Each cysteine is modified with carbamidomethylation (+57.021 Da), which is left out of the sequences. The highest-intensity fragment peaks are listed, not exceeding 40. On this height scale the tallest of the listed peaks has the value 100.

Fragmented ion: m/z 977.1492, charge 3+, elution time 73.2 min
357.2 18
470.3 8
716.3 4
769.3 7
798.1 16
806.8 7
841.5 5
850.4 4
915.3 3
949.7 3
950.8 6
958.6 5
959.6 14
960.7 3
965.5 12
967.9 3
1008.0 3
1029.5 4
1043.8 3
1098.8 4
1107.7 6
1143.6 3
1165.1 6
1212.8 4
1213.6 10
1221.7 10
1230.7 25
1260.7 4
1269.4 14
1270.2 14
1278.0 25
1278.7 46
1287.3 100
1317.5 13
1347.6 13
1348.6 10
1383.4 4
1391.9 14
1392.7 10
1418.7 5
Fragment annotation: y3 (357.2); y8 (915.3); y9 (1029.5); y10 (1143.6); y12 (1317.5); y18 2+ (958.6); b15 2+ (806.8); b16 2+ (850.4); b19 2+ (1008.0); b20 2+ (1043.8); b22 2+ (1165.1); b24 2+ (1287.3); y11-NH3 (1213.6); b15-H2O 2+ (798.1); b16-H2O 2+ (841.5); b21-H2O 2+ (1098.8); b24-H2O 2+ (1278.0); b23-H2O 2+ or y23-H2O 2+ (1221.7); b26 2+ or y26-H2O 2+ (1391.9)
Hits:
* KNVQTQVESNNADALSSNNAQDMLPIK 99%
Molecular formula: C120H201N37O46S; Theoretical neutral mass: 2928.4247 Da; Share of listed intensity explained: 54%; Cleavages seen: 9 of 26; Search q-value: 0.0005; Protein match: SWI5-dependent HO expression protein 3 (SHE3, P38272); Residues: 291-317; Organism: Saccharomyces cerevisiae; Order taken from the database: K1-S9, N10-L15, Q21-D22, M23-L24, P25-K27

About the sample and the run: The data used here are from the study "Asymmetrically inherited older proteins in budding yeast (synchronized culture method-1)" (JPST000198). Species of origin: Saccharomyces cerevisiae. Recorded for this sample: material: daughter cells; treatment: alpha-factor synchronization; time: one cell cycle after G1 release; fraction: fraction 5. Digest: trypsin. The instrument in this experiment was LTQ Orbitrap. Fragment tolerance: 0.5 m/z.